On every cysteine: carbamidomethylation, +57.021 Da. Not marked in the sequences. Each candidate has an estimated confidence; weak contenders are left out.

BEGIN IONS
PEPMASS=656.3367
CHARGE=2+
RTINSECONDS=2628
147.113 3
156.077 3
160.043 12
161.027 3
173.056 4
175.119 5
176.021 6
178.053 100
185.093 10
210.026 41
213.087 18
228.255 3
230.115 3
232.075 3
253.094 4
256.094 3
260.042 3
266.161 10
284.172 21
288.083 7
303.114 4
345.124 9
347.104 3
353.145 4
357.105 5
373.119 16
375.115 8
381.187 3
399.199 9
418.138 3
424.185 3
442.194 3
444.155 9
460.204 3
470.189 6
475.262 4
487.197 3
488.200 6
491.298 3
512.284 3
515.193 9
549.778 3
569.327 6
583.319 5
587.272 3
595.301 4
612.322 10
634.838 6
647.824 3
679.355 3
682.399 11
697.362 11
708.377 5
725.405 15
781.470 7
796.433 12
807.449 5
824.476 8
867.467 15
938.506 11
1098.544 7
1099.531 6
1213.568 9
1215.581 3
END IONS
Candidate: DGDSLVIHK[Carbamyl]ER 90%
PTMs: carbamylation on K9
Formula: C54H90N18O20
Matched intensity: 19%
Backbone bonds with an ion: 8 of 10
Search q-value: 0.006
Measured neutral mass: 1310.659 Da
Order taken from the database: D1-G2, K9-E10
Annotation: 175.119 = y1; 475.262 = y3; 612.322 = y4; 725.405 = y5; 824.476 = y6; 173.056 = b2; 288.083 = b3; 375.115 = b4; 488.200 = b5; 587.272 = b6; 595.301 = y4-NH3; 708.377 = y5-NH3; 807.449 = y6-NH3; 357.105 = b4-H2O; 470.189 = b5-H2O; 460.204 = a5; 647.824 = precursor-NH3²⁺

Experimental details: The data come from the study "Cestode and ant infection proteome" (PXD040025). Sample: Temnothorax nylanderi. The sample was digested using trypsin. Peptides were fragmented with HCD and the spectra were recorded on Q Exactive HF.